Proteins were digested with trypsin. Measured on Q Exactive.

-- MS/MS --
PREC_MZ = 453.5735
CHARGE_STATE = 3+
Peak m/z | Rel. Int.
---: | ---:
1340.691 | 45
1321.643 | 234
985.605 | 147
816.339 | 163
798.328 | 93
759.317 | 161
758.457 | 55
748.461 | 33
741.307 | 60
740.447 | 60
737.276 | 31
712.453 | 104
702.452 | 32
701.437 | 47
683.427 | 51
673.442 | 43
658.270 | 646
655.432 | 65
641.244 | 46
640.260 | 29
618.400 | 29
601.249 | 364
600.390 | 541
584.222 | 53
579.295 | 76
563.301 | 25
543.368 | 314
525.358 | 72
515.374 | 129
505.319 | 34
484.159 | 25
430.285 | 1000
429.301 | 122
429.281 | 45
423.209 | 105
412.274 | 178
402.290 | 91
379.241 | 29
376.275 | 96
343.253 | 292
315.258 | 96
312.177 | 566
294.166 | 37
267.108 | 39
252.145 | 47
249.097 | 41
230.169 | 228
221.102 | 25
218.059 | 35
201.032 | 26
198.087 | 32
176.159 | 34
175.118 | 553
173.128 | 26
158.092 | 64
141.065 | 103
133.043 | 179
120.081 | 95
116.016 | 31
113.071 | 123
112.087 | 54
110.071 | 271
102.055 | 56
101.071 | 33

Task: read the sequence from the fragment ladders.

Precursor m/z 453.5735 at 3+ works out to 1357.699 Da neutral mass.

y ladder, read from the C-terminal end, beginning with water plus a proton (19.018):
y1 175.118: +156.100 = R
y2 312.177: +137.059 = H
y4 601.249: +289.072 = a gap that could be C(+57.02) + E
y5 658.270: +57.021 = G
y6 759.317: +101.047 = T
y7 816.339: +57.022 = G
From the last y ion up to MH+: 542.37 = a gap, not read here

Reading from the N-terminal end, the b series starts at a proton (1.007):
b1 343.253: +342.246 = L/I with the terminal +229.16
b2 430.285: +87.032 = S
b3 543.368: +113.083 = L/I
b4 600.390: +57.022 = G
b5 701.437: +101.047 = T
b6 758.457: +57.020 = G

Together the steps give [TMT6plex]-LSLGTG<289.072>HR, with each open stretch written as its mass. Leu and Ile weigh the same, so both are written L.

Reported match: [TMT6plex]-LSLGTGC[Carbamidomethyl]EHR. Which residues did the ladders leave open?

C[Carbamidomethyl]E weighs 289.073, for the gap of 289.072.
Calculated mass 1357.698 Da; observed 1357.699 Da.

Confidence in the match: 0.99
Peak assignments: 175.118 = y1 | 312.177 = y2 | 601.249 = y4 | 658.270 = y5 | 759.317 = y6 | 816.339 = y7 | 343.253 = b1 | 430.285 = b2 | 543.368 = b3 | 600.390 = b4 | 701.437 = b5 | 758.457 = b6 | 158.092 = y1-NH3 | 294.166 = y2-H2O | 423.209 = y3-H2O | 584.222 = y4-NH3 | 640.260 = y5-H2O | 641.244 = y5-NH3 | 741.307 = y6-H2O | 798.328 = y7-H2O | 412.274 = b2-H2O | 525.358 = b3-H2O | 683.427 = b5-H2O | 740.447 = b6-H2O | 315.258 = a1 | 402.290 = a2 | 515.374 = a3 | 673.442 = a5 | 218.059 = int(GC[Carbamidomethyl]) | 249.097 = int(EH-H2O) | 267.108 = int(EH) | 484.159 = int(GC[Carbamidomethyl]EH) | 102.055 = imm E | 110.071 = imm H | 112.087 = imm R-NH3 | 133.043 = imm C(cam) | 230.169 = whole tag